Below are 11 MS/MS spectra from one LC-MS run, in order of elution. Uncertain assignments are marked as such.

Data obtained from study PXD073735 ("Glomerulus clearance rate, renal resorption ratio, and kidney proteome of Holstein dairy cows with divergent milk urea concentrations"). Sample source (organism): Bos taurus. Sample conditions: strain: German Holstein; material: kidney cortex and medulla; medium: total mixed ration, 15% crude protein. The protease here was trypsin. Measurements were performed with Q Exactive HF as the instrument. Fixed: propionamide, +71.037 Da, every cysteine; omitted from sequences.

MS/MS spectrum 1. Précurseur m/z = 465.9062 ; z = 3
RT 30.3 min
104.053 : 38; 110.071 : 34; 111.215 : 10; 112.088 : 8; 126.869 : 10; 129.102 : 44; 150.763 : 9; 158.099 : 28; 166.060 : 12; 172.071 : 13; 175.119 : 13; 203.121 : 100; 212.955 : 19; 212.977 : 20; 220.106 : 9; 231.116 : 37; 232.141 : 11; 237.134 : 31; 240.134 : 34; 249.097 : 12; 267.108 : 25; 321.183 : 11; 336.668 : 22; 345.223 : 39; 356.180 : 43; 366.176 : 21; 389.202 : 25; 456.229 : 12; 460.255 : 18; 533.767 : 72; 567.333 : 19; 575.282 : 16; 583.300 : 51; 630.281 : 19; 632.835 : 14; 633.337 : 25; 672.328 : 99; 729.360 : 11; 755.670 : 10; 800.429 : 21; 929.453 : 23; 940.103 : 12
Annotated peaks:
  175.119 y1
  232.141 y2
  345.223 y3
  460.255 y4
  575.282 y5
  672.328 y6
  336.668 y6++
  800.429 y7
  929.453 y8
  533.767 y9++
  356.180 y9+++
  583.300 y10++
  389.202 y10+++
  632.835 y11++
  231.116 b2
  456.229 y8-H2O++
  203.121 a2
  237.134 int(VH)
  249.097 int(HE-H2O)
  267.108 int(HE)
  366.176 int(VHE)
  104.053 imm. M
  110.071 imm. H
  112.088 imm. R-NH3
Leading candidate: MVVHEKPDDLGR (99%)
Chemical formula: C59H98N18O19S

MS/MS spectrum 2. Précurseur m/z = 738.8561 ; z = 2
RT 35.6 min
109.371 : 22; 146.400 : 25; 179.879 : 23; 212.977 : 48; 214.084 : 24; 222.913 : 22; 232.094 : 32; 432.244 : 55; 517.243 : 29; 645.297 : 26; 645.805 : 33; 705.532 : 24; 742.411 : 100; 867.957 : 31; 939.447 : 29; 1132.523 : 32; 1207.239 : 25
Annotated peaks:
  432.244 y4
  742.411 y7
  1132.523 y10
  232.094 b3
  214.084 b3-H2O
Leading candidate: SGSLENM[+15.9949]PNVGIN[+0.9840]K (75%)

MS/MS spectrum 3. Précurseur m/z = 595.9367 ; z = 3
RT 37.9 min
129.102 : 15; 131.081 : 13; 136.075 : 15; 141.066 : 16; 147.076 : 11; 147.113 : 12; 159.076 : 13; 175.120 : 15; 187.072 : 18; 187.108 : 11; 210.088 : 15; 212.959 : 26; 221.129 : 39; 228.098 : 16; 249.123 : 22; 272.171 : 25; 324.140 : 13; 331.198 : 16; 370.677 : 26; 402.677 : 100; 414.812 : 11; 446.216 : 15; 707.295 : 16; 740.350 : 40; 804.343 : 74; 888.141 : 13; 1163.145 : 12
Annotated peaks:
  175.120 y1
  272.171 y2
  707.295 y5
  804.343 y6
  402.677 y6++
  159.076 b2
  446.216 b5
  740.350 y6-CH4SO
  370.677 y6-CH4SO++
  141.066 b2-H2O
  228.098 b3-H2O
  131.081 a2
  187.072 int(GE)
  187.108 int(SV)
  221.129 int(TF-CO)
  249.123 int(TF)
Leading candidate: ASSVTTFTGEPNM[+15.9949]CPR via the M+1 peak (90%)
Chemical formula: C73H117N21O27S2; From protein: Cysteine-rich protein 2 (CRIP2, Q0VFX8)

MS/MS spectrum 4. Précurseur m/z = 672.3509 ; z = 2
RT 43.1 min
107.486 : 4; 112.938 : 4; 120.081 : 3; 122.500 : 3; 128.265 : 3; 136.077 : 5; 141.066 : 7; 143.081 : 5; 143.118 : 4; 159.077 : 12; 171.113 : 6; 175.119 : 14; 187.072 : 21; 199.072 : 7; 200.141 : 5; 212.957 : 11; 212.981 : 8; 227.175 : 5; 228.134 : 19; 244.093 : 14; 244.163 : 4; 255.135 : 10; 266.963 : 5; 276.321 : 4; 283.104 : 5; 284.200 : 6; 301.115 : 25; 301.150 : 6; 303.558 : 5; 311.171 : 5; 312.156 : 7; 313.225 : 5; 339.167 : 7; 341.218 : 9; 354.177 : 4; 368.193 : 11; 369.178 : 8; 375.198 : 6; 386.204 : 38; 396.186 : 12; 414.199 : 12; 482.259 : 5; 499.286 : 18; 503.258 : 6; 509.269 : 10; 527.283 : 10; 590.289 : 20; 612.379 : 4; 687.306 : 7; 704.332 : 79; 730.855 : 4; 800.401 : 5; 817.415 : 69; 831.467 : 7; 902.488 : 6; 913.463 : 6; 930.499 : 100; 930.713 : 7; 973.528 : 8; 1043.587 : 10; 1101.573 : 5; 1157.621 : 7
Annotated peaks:
  175.119 y1
  375.198 y3
  503.258 y4
  590.289 y5
  704.332 y6
  817.415 y7
  930.499 y8
  1043.587 y9
  1157.621 y11
  187.072 b2
  244.093 b3
  301.115 b4
  414.199 b5
  527.283 b6
  301.150 y2-NH3
  687.306 y6-NH3
  283.104 b4-H2O
  396.186 b5-H2O
  509.269 b6-H2O
  159.077 a2
  386.204 a5
  499.286 a6
  143.118 int(GI-CO)
  171.113 int(GI)
  200.141 int(IN-CO)
  227.175 int(IL)
  228.134 int(IN)
  284.200 int(GIL)
  341.218 int(LIN)
Leading candidate: GEGGILINSQGE[+14.0157]R (90%)
Chemical formula: C55H94N18O21; From protein: Succinate dehydrogenase [ubiquinone] flavoprotein subunit, mitochondrial (SDHA, P31039)

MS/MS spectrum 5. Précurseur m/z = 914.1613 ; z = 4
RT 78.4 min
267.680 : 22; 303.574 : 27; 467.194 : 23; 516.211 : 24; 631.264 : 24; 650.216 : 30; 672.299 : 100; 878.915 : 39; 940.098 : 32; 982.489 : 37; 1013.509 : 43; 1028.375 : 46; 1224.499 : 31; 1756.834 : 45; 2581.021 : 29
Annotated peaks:
  982.489 y10
  1756.834 y17
  878.915 y17++
  650.216 b5
  1028.375 b8
  1224.499 b10
  516.211 int(PGVM[+15.9949]D)
Leading candidate: CWSSDTYNPVPGVM[+15.9949]DGVPSANNYQGGFGTTLMAK via the M+2 peak (40%) or CWSSDTYNPVP[+15.9949]GVMDGVPSANNYQGGFGTTLMAK via the M+2 peak (15%)
The doubt is over which residue is modified.

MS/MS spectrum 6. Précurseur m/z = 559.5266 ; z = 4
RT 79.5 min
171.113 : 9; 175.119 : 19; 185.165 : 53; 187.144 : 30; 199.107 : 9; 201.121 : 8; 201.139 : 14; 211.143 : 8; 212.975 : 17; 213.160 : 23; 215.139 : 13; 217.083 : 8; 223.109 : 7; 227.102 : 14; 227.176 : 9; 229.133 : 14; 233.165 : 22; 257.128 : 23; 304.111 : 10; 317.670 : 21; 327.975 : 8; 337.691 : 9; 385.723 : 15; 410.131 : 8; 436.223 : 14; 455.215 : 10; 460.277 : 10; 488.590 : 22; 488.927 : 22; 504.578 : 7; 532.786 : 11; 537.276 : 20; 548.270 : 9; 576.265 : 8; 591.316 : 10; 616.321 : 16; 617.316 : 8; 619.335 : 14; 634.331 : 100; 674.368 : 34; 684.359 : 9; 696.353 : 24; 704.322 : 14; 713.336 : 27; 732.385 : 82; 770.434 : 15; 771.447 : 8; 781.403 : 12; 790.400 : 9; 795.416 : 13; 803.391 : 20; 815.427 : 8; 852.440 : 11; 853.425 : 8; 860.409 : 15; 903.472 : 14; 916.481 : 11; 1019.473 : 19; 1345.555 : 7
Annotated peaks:
  175.119 y1
  436.223 y3
  537.276 y4
  634.331 y5
  317.670 y5++
  781.403 y6
  852.440 y7
  576.265 b5
  704.322 b6
  803.391 b7
  916.481 b8
  616.321 y5-H2O
  617.316 y5-NH3
  233.165 a2
  548.270 a5
  304.111 int(SSE)
Leading candidate: FIEDAQVLYSSEAFPTNFR via the M+1 peak (99%)
Chemical formula: C103H148N24O32

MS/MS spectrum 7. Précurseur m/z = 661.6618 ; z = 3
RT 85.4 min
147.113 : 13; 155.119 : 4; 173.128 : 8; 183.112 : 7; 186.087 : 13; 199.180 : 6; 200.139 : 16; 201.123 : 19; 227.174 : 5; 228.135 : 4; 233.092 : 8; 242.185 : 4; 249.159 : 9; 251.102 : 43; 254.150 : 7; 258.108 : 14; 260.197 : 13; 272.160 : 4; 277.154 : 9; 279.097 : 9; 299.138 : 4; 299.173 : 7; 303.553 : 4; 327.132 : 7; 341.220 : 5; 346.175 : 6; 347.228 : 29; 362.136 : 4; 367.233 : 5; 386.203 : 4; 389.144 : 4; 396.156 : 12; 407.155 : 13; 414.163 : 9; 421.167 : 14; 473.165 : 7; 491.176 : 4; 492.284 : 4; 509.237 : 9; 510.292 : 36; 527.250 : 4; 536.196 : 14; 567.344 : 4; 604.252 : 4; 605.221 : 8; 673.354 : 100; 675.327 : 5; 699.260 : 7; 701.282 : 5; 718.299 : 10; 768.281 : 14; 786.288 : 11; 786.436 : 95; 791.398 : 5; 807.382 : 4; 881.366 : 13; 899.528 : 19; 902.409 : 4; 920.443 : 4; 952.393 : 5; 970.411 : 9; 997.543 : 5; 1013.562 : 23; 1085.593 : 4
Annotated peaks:
  147.113 y1
  260.197 y2
  347.228 y3
  510.292 y4
  673.354 y5
  786.436 y6
  899.528 y7
  1013.562 y8
  279.097 b2
  407.155 b3
  536.196 b4
  699.260 b5
  786.288 b6
  970.411 b8
  242.185 y2-H2O
  492.284 y4-H2O
  389.144 b3-H2O
  768.281 b6-H2O
  881.366 b7-H2O
  952.393 b8-H2O
  251.102 a2
  173.128 int(SL-CO)
  183.112 int(SL-H2O)
  186.087 int(AN)
  199.180 int(II-CO)
  200.139 int(NI-CO)
  201.123 int(SL)
  227.174 int(II)
  228.135 int(NI)
  249.159 int(IY-CO)
  254.150 int(SLA-H2O)
  258.108 int(QE)
  272.160 int(SLA)
  277.154 int(IY)
  299.138 int(YY-CO)
  299.173 int(LAN)
  327.132 int(YY)
  341.220 int(NII)
  386.203 int(SLAN)
  396.156 int(YYS-H2O)
  414.163 int(YYS)
  421.167 int(YQE)
  527.250 int(IYYS)
Leading candidate: N[+0.9840]YQEYSLANIIYYSLK (99%)
Chemical formula: C93H135N19O29; From protein: ATP synthase F(1) complex subunit gamma, mitochondrial (ATP5F1C, P05631)

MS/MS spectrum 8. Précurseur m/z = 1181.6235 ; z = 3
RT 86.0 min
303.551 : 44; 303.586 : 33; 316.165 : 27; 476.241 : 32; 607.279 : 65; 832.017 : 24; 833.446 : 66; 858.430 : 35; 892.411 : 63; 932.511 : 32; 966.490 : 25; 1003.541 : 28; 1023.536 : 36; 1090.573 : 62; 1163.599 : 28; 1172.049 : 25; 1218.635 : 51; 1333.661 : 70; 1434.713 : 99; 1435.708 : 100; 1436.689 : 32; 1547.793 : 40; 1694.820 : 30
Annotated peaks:
  476.241 y4
  607.279 y5
  833.446 y7
  932.511 y8
  1003.541 y9
  1090.573 y10
  1218.635 y12
  1333.661 y13
  1434.713 y14
  1547.793 y15
  1163.599 y23++
  1436.689 y28++
  316.165 int(PAF)
  1435.708 y14 M+1
Leading candidate: LKPAFIKPYGTVTAAN[+0.9840]SSFLTDGASAVLIMAEEK via the M+1 peak (60%) or LKPAFIKPYGTVTAANSSFLTDGASAVLIMAEEK via the M+2 peak (30%)
The 1 Da shift has two readings: isotope or deamidation.
From protein: Trifunctional enzyme subunit beta, mitochondrial (HADHB, O46629)

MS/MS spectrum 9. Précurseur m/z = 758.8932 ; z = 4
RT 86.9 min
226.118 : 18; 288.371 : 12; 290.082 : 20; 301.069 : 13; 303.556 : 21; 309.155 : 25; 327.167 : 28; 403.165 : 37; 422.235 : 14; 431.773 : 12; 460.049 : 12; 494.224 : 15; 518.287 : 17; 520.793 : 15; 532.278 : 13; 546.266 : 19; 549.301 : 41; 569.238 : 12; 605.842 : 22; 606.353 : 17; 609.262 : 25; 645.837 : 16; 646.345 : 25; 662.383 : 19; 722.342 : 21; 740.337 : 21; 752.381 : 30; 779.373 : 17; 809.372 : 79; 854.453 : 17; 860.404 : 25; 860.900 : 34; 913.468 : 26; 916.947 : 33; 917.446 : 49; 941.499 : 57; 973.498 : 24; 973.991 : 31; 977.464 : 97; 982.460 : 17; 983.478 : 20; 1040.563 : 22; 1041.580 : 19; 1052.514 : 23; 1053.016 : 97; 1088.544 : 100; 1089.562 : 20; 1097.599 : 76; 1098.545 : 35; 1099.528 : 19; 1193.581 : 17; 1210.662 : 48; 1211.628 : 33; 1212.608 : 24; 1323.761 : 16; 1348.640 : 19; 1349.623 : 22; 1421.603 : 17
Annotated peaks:
  494.224 y4
  609.262 y5
  722.342 y6
  809.372 y7
  977.464 y9
  546.266 y10++
  941.499 b9
  1040.563 b10
  520.793 b10++
  1097.599 b11
  549.301 b11++
  1210.662 b12
  605.842 b12++
  1323.761 b13
  662.383 b13++
  913.468 y9-CH4SO
  854.453 b16-H2O++
  403.165 int(ICD)
Leading candidate: LGRPTLSSEVGIIICDITNPASLDEM[+15.9949]AK via the M+2 peak (85%)
Chemical formula: C129H220N34O45S2; From protein: Saccharopine dehydrogenase-like oxidoreductase (SCCPDH, Q3T067)

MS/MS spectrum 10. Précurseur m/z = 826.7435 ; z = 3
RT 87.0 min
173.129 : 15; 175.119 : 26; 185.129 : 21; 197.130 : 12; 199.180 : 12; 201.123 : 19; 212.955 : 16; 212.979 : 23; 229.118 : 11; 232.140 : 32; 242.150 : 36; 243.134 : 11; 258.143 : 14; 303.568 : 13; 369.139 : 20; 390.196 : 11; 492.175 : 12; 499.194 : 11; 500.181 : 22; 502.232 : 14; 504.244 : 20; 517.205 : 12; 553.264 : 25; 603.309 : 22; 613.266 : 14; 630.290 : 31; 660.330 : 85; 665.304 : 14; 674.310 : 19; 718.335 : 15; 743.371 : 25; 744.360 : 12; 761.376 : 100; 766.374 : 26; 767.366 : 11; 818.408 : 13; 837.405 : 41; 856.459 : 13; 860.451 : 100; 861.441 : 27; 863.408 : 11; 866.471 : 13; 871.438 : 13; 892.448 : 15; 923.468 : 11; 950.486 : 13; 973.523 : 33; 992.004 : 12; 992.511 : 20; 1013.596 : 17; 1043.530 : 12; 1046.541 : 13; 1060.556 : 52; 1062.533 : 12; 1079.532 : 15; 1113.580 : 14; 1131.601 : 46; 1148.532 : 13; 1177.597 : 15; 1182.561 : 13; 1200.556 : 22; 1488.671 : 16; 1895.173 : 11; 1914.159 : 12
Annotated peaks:
  175.119 y1
  232.140 y2
  504.244 y4
  603.309 y5
  660.330 y6
  761.376 y7
  860.451 y8
  973.523 y9
  1060.556 y10
  1131.601 y11
  517.205 b5
  630.290 b6
  743.371 b7
  856.459 b8
  1200.556 b11
  744.360 y7-NH3
  1043.530 y10-NH3
  1113.580 y11-H2O
  369.139 b4-NH3
  499.194 b5-H2O
  500.181 b5-NH3
  613.266 b6-NH3
  1488.671 b14-NH3
  173.129 int(SI-CO)
  201.123 int(SI)
  229.118 int(LD)
  243.134 int(VE[+14.0157])
  258.143 int(VTG)
  492.175 int(DDNF)
Leading candidate: QAADMILLDDNFASIVTGVE[+14.0157]EGR (45%) or QAADMILLDDNFASIVTGVEE[+14.0157]GR (45%)
The doubt is over which residue is modified.

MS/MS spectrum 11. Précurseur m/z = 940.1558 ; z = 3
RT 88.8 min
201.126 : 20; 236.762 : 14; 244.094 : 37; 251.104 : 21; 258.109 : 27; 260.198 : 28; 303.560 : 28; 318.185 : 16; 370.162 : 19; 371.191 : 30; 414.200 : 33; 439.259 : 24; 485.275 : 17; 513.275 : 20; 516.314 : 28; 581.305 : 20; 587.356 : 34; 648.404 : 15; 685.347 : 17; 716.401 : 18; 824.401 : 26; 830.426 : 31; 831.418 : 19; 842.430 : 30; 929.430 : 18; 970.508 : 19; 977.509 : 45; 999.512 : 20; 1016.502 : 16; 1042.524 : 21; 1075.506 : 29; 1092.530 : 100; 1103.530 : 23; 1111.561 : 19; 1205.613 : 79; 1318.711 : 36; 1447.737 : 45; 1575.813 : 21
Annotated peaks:
  260.198 y2
  516.314 y4
  587.356 y5
  830.426 y7
  977.509 y8
  1092.530 y9
  1205.613 y10
  1318.711 y11
  1447.737 y12
  1575.813 y13
  414.200 b4
  513.275 b5
  842.430 b8
  1016.502 b10
  1075.506 y9-NH3
  824.401 b8-H2O
  1111.561 b11-H2O
  485.275 a5
  201.126 int(SL)
  244.094 int(QD)
  258.109 int(QE)
  371.191 int(IQE)
Leading candidate: AVQDVESLSSLIQEILDFDQAQQIK via the M+1 peak (99%)
Chemical formula: C123H201N31O44; From protein: E3 ubiquitin-protein ligase RNF14 (RNF14, A0A3Q1LRV8)